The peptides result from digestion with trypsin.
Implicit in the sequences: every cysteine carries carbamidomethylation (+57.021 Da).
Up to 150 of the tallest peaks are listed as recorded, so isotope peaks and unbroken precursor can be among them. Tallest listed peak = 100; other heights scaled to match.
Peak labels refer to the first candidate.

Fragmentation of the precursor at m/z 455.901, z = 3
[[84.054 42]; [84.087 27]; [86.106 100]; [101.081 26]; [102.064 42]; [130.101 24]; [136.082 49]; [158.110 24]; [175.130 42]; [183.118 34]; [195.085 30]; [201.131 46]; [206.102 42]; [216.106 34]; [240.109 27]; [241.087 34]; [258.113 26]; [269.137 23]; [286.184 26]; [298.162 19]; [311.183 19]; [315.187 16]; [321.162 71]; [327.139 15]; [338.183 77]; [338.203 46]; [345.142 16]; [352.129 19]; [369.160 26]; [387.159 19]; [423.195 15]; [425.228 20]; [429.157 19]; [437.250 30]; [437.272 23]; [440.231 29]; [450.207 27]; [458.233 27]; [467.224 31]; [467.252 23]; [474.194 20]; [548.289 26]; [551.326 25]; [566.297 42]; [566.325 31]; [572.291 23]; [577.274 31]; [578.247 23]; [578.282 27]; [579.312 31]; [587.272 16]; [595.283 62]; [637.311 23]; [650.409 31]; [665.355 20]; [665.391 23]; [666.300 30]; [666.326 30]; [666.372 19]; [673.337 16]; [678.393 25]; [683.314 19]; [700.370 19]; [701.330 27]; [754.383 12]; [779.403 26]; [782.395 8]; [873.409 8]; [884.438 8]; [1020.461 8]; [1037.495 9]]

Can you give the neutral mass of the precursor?
Neutral mass = 3 × (m/z − 1.00728) = 1364.681 Da.

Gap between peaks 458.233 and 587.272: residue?
The two peaks differ by 129.039; this matches glutamate (E), residue mass 129.043.

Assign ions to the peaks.
- 338.183: y2 +YR
- 467.224: y3 +E
- 595.283: y4 +Q
- 666.326: y5 +A
- 779.403: y6 +L
- 1037.495: y8 +EE
- 458.233: b4
- 587.272: b5 +E
- 321.162: y2-NH3
- 450.207: y3-NH3
- 577.274: y4-H2O
- 578.247: y4-NH3
- 1020.461: y8-NH3
- 683.314: b6-NH3
- 345.142: internal-SQE

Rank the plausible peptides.
ISQEELAQEYR (prob. 99%)